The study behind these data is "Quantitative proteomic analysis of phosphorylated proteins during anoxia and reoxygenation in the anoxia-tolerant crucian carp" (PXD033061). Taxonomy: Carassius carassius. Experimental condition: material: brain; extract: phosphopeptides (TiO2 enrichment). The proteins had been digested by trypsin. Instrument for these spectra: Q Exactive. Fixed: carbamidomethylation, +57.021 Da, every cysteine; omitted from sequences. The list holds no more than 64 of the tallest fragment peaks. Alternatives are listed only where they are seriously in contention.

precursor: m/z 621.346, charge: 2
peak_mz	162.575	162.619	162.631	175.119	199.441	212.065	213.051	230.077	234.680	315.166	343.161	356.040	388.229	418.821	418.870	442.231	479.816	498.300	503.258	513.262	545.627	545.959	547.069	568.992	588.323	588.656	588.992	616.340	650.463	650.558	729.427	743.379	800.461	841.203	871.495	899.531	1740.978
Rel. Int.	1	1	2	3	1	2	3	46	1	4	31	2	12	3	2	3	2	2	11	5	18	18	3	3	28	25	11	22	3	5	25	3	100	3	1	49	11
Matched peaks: y1 +R (175.119), y3 +VN (388.229), y4 +D (503.258), y5 +L (616.340), y6 +I (729.427), y7 +A (800.461), y8 +V (899.531), b2 +DN (230.077), b3 +L (343.161), b4 +V (442.231), b5 +A (513.262), y9-NH3 2+ (498.300), b2-H2O (212.065), b2-NH3 (213.051), a3 (315.166)
Match: DNLVAILDVNR
Match confidence: 99%
PTMs: none
Cleavages seen: 8 of 10
Precursor neutral mass: 1240.677 Da
Termini: one end was not made by the enzyme
Order not fixed by the main ion series: D1-N2, V9-N10